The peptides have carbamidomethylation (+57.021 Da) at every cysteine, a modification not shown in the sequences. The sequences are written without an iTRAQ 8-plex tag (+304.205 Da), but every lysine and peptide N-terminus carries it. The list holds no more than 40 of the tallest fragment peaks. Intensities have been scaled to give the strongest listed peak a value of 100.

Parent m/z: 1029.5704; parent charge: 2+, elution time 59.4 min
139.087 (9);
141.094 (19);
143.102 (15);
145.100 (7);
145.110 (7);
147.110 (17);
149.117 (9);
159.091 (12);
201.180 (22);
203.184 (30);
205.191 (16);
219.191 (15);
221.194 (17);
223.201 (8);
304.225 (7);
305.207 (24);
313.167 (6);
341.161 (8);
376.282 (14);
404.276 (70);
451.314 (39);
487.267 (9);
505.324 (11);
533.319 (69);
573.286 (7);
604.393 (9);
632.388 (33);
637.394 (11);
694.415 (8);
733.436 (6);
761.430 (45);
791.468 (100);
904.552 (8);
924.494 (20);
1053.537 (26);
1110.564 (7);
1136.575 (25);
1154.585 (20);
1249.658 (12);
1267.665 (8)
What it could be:
* VEVEYETLPGWK (confident)
Modified residues: only the fixed ones
Molecular formula: C82[13C]14H148N20[15N]2O27
Theoretical neutral mass: 2057.1295 Da
Precursor error: -1.6 ppm
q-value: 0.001
Observed mass: 2057.126 Da
Assigned peaks:
791.468,y_4
404.276,b_1
533.319,b_2
761.430,b_4
451.314,y_1
632.388,b_3
1053.537,b_6
1136.575,b_7-H2O
924.494,b_5
1154.585,b_7
376.282,a_1
159.091,W immonium
1249.658,b_8-H2O
637.394,y_2
505.324,a_2
604.393,a_3
904.552,y_5
341.161,int(PGW)
694.415,y_3
1267.665,b_8
733.436,a_4

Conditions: Sample source (organism): Sus scrofa domesticus. Digested with trypsin. MS instrument: Orbitrap Fusion | fragmentation: HCD.